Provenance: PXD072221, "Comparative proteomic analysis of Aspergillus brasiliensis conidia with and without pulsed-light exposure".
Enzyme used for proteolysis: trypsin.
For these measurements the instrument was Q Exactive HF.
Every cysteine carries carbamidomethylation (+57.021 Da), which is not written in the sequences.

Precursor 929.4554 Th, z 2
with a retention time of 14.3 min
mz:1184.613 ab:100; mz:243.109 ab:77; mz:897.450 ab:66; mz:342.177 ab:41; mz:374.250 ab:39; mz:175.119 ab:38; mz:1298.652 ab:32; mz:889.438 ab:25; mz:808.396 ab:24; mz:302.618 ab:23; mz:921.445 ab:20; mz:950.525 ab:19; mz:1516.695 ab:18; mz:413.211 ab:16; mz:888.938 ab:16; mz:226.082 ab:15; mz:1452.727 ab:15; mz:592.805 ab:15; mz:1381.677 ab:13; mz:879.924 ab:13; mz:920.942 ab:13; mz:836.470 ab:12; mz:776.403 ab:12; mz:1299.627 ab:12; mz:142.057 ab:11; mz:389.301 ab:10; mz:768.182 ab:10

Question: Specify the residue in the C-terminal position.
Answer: That is arginine (R).

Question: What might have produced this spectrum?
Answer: NQVAM(ox)NPHNTVFDAKR, 99%

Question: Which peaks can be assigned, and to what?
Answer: 175.119 y1, 226.082 b2-NH3, 243.109 b2, 342.177 b3, 374.250 y3, 413.211 b4, 592.805 y10++, 776.403 y14-CH4SO++, 808.396 y14++, 836.470 y7, 897.450 p-CH4SO++, 920.942 p-NH3++, 921.445 p-NH3++ iso1, 1184.613 y10, 1298.652 y11, 1452.727 y13-CH4SO

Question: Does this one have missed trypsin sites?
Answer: Missed after K15; count 1.